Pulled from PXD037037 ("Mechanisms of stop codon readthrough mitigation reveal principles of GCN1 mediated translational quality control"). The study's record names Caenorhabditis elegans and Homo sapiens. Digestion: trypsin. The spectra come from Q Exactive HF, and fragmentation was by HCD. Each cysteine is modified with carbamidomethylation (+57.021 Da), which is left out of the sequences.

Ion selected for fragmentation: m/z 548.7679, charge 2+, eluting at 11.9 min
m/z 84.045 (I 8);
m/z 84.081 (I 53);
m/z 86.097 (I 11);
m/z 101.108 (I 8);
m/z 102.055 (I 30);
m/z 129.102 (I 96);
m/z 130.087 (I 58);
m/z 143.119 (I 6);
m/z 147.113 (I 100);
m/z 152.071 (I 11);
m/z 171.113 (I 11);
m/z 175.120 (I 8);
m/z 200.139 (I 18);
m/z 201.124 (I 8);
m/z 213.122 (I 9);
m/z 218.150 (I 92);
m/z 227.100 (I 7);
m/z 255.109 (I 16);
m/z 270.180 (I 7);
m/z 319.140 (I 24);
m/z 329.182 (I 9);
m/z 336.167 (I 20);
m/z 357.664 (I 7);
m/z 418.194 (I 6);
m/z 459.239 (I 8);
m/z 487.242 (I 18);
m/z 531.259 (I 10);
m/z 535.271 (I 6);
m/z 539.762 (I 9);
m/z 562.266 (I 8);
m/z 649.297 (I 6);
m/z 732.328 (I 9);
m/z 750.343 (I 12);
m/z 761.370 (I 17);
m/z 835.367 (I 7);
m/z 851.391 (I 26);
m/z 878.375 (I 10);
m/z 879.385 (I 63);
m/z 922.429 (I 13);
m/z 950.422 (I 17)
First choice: no reliable match